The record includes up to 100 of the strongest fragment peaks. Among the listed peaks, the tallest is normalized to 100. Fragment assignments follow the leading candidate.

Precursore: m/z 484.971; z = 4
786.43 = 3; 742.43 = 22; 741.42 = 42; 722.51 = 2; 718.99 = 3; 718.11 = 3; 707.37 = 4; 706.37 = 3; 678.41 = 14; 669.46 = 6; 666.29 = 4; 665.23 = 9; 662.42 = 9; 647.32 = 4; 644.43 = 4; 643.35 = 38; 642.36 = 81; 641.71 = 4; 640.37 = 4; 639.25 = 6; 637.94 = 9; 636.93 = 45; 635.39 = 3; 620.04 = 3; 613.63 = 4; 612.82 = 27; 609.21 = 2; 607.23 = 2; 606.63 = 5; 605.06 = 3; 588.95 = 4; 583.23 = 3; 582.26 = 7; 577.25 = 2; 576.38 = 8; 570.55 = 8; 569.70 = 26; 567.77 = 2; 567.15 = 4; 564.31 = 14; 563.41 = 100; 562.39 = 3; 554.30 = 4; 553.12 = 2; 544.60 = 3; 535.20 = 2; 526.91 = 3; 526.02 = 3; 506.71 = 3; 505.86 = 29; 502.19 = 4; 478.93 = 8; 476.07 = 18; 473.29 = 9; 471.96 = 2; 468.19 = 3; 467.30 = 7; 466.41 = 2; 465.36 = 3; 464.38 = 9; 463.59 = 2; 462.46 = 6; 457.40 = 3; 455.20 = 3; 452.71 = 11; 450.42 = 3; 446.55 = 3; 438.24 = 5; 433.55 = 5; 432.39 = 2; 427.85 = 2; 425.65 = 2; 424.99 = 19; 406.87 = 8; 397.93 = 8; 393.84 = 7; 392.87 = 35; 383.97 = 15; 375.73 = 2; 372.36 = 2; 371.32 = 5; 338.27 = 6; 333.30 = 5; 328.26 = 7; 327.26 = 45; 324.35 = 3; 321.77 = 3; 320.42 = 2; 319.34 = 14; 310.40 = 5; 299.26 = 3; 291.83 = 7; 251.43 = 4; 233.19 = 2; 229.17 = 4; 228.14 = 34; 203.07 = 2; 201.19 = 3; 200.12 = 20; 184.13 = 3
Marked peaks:
  338.27 y2
  424.99 y10^3
  452.71 b11^3
  464.38 b7^2
  502.19 b4
  505.86 y8^2
  563.41 y9^2
  569.70 y13^3
  576.38 b9^2
  582.26 y4
  583.23 y4 iso1
  612.82 y14^3
  636.93 y10^2
  639.25 y5
  665.23 b5
  666.29 b5 iso1
  678.41 b11^2
  786.43 y6
First choice: TERDYFDSHFGPFYR 0.99
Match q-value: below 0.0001; Precursor neutral mass: 1935.855 Da; Order taken from the database: R3-D4, S8-H9, P12-F13, Y14-R15

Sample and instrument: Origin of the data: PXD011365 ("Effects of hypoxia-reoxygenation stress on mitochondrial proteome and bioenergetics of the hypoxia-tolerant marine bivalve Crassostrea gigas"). The sample was taken from Magallana gigas. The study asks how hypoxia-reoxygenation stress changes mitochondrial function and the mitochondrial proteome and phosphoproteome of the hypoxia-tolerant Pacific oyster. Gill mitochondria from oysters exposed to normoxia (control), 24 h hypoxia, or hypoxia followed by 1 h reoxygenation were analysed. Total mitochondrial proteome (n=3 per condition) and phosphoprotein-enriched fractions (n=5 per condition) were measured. Recorded for this sample: material: gill mitochondria; extract: phosphoprotein-enriched mitochondrial proteins. The digestion used trypsin. The fragment scans are low resolution (about ±0.5 m/z).